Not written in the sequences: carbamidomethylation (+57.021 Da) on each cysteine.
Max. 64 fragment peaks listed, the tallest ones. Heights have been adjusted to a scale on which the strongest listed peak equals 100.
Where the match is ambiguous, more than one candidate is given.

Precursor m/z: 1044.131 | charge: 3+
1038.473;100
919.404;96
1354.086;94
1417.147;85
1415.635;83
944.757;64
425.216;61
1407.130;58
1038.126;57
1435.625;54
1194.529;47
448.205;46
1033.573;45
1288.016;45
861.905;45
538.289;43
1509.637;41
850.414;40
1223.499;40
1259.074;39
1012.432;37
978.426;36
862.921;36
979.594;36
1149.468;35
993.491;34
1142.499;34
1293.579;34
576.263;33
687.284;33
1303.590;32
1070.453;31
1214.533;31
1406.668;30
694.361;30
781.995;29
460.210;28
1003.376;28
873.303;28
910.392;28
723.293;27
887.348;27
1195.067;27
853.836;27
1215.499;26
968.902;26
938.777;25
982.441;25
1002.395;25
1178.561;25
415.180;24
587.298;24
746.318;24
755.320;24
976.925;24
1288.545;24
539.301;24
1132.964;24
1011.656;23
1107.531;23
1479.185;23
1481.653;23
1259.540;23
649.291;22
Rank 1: N[Deamidated]GQPESEDKYGTTTSQLDADGSYFLYSR
Conf.: fairly confident
Close rivals: NGQ[Deamidated]PESEDKYGTTTSQLDADGSYFLYSR, doubtful
The doubt is over which residue is modified.
PTMs: deamidation on N1
Formula: C134H196N34O53
Theoretical neutral mass: 3129.3687 Da
Neutral mass: 3129.371 Da
Peak annotations, taking the likeliest candidate: 1038.47: prec-NH3^3, 919.40: b17^2, 1415.64: y25^2, 425.22: y3, 1407.13: y25-NH3^2, 1038.13: prec-H2O^3, 861.91: y15^2, 538.29: y4, 1509.64: b14, 1223.50: b23^2, 1259.07: y22^2, 1012.43: b19^2, 1149.47: b10, 1293.58: y11, 1406.67: y12, 910.39: b17-H2O^2, 982.44: y18-H2O^2, 1178.56: y10, 415.18: LDAD internal, 746.32: b14-H2O^2, 755.32: b14^2, 976.93: b18^2, 1288.55: b24-NH3^2, 1132.96: b22-H2O^2, 1107.53: y9

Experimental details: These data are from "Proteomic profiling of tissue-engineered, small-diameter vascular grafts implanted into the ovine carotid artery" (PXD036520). This one is from Ovis aries. Protein digestion was performed with trypsin. The instrument was timsTOF Pro.